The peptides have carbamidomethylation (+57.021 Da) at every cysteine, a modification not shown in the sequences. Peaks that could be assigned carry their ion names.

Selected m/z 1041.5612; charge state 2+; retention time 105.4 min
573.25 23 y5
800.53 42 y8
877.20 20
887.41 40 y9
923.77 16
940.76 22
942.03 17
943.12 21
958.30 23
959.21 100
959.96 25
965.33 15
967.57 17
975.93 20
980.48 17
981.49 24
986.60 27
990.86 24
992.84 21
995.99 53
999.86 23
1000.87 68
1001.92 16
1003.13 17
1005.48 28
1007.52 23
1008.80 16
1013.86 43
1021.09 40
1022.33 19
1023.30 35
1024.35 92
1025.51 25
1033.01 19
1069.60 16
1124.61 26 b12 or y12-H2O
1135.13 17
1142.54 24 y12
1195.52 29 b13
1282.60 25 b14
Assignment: DQLADIAAAAALASGVALDAVR (tentative, 60%)
Precursor neutral mass: 2081.108 Da

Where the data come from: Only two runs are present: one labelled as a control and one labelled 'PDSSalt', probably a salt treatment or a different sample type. The protein sample was treated with trypsin for digestion. Fragmentation was done with CID. Expect fragment mass errors of up to 0.5 m/z.